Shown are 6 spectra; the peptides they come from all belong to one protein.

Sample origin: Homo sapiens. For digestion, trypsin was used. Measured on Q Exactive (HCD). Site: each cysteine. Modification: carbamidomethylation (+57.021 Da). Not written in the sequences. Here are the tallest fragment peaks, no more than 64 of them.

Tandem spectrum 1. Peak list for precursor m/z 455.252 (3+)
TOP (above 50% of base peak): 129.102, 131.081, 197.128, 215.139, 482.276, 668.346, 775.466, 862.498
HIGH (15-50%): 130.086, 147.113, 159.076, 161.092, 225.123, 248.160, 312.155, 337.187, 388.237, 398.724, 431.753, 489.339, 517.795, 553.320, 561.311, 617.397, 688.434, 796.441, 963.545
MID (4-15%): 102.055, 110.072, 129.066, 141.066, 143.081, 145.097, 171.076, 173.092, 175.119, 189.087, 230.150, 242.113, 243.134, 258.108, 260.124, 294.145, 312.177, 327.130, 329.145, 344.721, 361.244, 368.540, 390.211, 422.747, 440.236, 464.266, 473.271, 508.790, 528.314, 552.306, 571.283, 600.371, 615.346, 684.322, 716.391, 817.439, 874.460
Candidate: ELSATSSAQKITK [very strong, 99%]
Annotated peaks: {"a1": 102.055, "y1-H2O": 129.102, "y1-NH3": 130.086, "int SA-CO": 131.081, "int SA-H2O": 141.066, "int AT-CO": 145.097, "y1": 147.113, "int SA": 159.076, "int TS-CO": 161.092, "int TS-H2O": 171.076, "int AT": 173.092, "int TS": 189.087, "a2": 215.139, "b2-H2O": 225.123, "y2-H2O": 230.150, "int SAT-H2O": 242.113, "b2": 243.134, "y2": 248.160, "int SAT": 260.124, "b3-H2O": 312.155, "y6++": 344.721, "y3": 361.244, "y7++": 388.237, "y8-H2O++": 422.747, "y8++": 431.753, "y9-H2O++": 473.271, "y9++": 482.276, "y4": 489.339, "y10-H2O++": 508.790, "y10++": 517.795, "y11-H2O++": 552.306, "y11++": 561.311, "y5-NH3": 600.371, "y5": 617.397, "y6": 688.434, "y7": 775.466, "y8": 862.498, "y9": 963.545}

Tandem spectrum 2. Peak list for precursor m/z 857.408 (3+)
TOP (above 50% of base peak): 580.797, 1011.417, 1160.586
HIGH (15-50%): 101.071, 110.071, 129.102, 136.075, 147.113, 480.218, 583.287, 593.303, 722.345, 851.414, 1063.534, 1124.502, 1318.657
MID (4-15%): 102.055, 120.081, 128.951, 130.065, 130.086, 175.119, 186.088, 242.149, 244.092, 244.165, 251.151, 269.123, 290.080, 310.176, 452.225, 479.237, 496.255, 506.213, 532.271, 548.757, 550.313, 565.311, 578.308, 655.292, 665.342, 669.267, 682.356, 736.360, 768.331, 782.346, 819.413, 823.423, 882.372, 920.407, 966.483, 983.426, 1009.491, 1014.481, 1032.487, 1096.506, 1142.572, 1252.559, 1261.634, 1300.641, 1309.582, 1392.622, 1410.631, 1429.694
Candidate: GADVHLECELQGTPPFHVSWYK [very strong, 99%]
Annotated peaks: {"a2": 101.071, "imm. E": 102.055, "imm. H": 110.071, "imm. F": 120.081, "y1-H2O": 129.102, "y1-NH3": 130.086, "imm. Y": 136.075, "y1": 147.113, "int QG": 186.088, "int LQ": 242.149, "b3": 244.092, "int HL": 251.151, "int EC": 290.080, "y2": 310.176, "a5": 452.225, "int PPFH": 479.237, "b5": 480.218, "y3": 496.255, "b9++": 506.213, "y8++": 532.271, "a6": 565.311, "int PPFHV": 578.308, "y9++": 580.797, "y4": 583.287, "b6": 593.303, "b12++": 655.292, "int PPFHVS": 665.342, "y5": 682.356, "b7": 722.345, "y6": 819.413, "b8": 882.372, "y7": 966.483, "a9": 983.426, "b9": 1011.417, "y8": 1063.534, "a10": 1096.506, "b10": 1124.502, "y9-H2O": 1142.572, "y9": 1160.586, "b11": 1252.559, "y10": 1261.634, "y11-H2O": 1300.641, "b12": 1309.582, "y11": 1318.657, "b13-H2O": 1392.622, "b13": 1410.631, "y12-NH3": 1429.694}

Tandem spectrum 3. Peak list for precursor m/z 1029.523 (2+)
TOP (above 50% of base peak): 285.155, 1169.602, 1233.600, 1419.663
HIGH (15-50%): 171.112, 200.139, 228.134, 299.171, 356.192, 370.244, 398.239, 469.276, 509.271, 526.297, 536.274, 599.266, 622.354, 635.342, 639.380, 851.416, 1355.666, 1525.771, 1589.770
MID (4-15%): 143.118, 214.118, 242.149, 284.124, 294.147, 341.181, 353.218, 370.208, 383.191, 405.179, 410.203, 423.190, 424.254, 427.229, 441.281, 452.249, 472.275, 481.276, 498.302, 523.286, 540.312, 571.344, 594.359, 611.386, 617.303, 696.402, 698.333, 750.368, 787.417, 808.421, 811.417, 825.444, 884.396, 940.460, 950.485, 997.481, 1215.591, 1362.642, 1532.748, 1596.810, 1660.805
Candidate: AVNIAGIGEPGEVTDVIEM(ox)K [very strong, 99%]
Annotated peaks: {"a2": 143.118, "b2": 171.112, "int NI-CO": 200.139, "int VN": 214.118, "int NI": 228.134, "int IAG": 242.149, "int GEP": 284.124, "b3": 285.155, "y2": 294.147, "int NIA": 299.171, "int NIAG": 356.192, "a4": 370.244, "int PGEV": 383.191, "b4": 398.239, "y3-H2O": 405.179, "y3": 423.190, "a5": 441.281, "b5-NH3": 452.249, "b5": 469.276, "y4-CH4SO": 472.275, "a6": 498.302, "b6-NH3": 509.271, "b6": 526.297, "y4": 536.274, "y5-CH4SO": 571.344, "int PGEVTD": 599.266, "a7": 611.386, "y11++": 617.303, "b7-NH3": 622.354, "y5": 635.342, "b7": 639.380, "b8": 696.402, "y6": 750.368, "y7-CH4SO": 787.417, "b9-NH3": 808.421, "b9": 825.444, "y7": 851.416, "y8": 950.485, "y11-CH4SO": 1169.602, "y11-H2O": 1215.591, "y11": 1233.600, "y13-CH4SO": 1355.666, "y12": 1362.642, "y13": 1419.663, "y15-CH4SO": 1525.771, "y14": 1532.748, "y15": 1589.770, "y16-CH4SO": 1596.810, "y16": 1660.805}

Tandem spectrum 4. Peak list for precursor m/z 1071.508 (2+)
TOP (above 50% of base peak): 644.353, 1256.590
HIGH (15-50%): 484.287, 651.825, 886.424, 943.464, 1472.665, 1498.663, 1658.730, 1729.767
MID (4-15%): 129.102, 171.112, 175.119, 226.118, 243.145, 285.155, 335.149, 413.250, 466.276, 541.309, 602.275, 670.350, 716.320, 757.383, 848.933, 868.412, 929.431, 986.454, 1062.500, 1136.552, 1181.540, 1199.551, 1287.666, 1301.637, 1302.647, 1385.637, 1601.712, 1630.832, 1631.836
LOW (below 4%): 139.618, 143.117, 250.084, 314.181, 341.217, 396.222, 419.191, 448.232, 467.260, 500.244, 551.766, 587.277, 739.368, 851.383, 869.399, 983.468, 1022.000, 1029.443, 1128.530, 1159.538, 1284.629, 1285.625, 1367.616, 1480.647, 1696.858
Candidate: AVNKAGESEPSEPSDPVLCR [very strong, 99%]
Annotated peaks: {"a2": 143.117, "b2": 171.112, "y1": 175.119, "int NK": 243.145, "b3": 285.155, "int NKA": 314.181, "y2": 335.149, "b4-NH3": 396.222, "b4": 413.250, "y3": 448.232, "b5-H2O": 466.276, "b5-NH3": 467.260, "b5": 484.287, "b6": 541.309, "y5": 644.353, "b7": 670.350, "b8-H2O": 739.368, "b8": 757.383, "b9-H2O": 868.412, "b9-NH3": 869.399, "b9": 886.424, "y17++": 929.431, "y8": 943.464, "b10": 983.468, "y18++": 986.454, "parent-H2O++": 1062.500, "y10": 1159.538, "b12-H2O": 1181.540, "b12": 1199.551, "y11": 1256.590, "y12-H2O": 1367.616, "y12": 1385.637, "y13": 1472.665, "b15-H2O": 1480.647, "b15": 1498.663, "y14": 1601.712, "y15": 1658.730, "y16": 1729.767}

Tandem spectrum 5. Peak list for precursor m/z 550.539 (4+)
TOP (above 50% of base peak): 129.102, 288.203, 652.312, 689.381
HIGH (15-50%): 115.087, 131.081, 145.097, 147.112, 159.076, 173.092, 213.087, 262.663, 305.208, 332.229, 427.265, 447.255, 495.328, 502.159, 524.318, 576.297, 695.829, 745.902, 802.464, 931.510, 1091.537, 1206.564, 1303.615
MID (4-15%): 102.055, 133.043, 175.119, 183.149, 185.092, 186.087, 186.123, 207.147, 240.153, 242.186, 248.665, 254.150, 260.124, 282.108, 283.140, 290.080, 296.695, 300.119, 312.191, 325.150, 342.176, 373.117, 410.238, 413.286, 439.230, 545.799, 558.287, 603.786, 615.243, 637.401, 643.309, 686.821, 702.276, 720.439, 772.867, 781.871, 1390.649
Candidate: LKGQPLTASPDCEIIEDGKK [very strong, 99%]
Annotated peaks: {"imm. E": 102.055, "y1-H2O": 129.102, "int AS-CO": 131.081, "imm. C(cam)": 133.043, "int TA-CO": 145.097, "y1": 147.112, "int AS": 159.076, "int TA": 173.092, "int SP": 185.092, "int GQ": 186.087, "int KG": 186.123, "int PD": 213.087, "b2": 242.186, "b5-NH3++": 254.150, "int TAS": 260.124, "b5++": 262.663, "int SPD-H2O": 282.108, "int GQP": 283.140, "int CE": 290.080, "int SPD": 300.119, "int PLT": 312.191, "y3": 332.229, "int PDC": 373.117, "b4-NH3": 410.238, "b4": 427.265, "y4": 447.255, "int PDCE": 502.159, "b5": 524.318, "b11-H2O++": 545.799, "y5-H2O": 558.287, "y5": 576.297, "y10++": 603.786, "int PDCEI": 615.243, "b6": 637.401, "y11-H2O++": 643.309, "y11++": 652.312, "y12-H2O++": 686.821, "y6": 689.381, "y12++": 695.829, "b7-H2O": 720.439, "y14-H2O++": 772.867, "y14++": 781.871, "y7": 802.464, "y8": 931.510, "y9": 1091.537, "y10": 1206.564, "y11": 1303.615, "y12": 1390.649}

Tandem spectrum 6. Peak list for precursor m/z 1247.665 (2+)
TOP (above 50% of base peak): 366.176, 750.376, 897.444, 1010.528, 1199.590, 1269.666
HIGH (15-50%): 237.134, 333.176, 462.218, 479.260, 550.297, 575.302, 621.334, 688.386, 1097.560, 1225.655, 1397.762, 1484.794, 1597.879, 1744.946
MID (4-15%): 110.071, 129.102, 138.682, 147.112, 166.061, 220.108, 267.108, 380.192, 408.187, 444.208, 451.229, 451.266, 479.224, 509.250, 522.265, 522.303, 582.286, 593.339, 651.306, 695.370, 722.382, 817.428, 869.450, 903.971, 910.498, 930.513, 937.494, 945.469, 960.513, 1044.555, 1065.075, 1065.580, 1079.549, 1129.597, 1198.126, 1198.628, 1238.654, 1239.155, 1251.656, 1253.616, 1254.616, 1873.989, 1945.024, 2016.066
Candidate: VHELAAEFISKPQNLEILEGEK [very strong, 99%]
Annotated peaks: {"imm. H": 110.071, "y1-H2O": 129.102, "y1": 147.112, "b2": 237.134, "int HE": 267.108, "y3": 333.176, "b3": 366.176, "int HEL": 380.192, "y4-H2O": 444.208, "int HELA": 451.229, "a4": 451.266, "y4": 462.218, "b4": 479.260, "a5": 522.303, "b5": 550.297, "y5": 575.302, "int PQNLE": 582.286, "a6": 593.339, "b6": 621.334, "y6": 688.386, "int PQNLEI": 695.370, "a7": 722.382, "b7": 750.376, "y7": 817.428, "a8": 869.450, "b8": 897.444, "b16++": 903.971, "y8": 930.513, "y16++": 937.494, "b17++": 960.513, "b9": 1010.528, "y9": 1044.555, "y19++": 1065.075, "y19++ isotope": 1065.580, "b10-H2O": 1079.549, "b10": 1097.560, "y20++": 1129.597, "y21++": 1198.126, "y21++ isotope": 1198.628, "b11": 1225.655, "parent-H2O++": 1238.654, "parent-NH3++": 1239.155, "y11-H2O": 1251.656, "y11": 1269.666, "y12": 1397.762, "y13": 1484.794, "y14": 1597.879, "y15": 1744.946, "y16": 1873.989, "y17": 1945.024, "y18": 2016.066}

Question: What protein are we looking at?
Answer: Titin (TTN, Q8WZ42).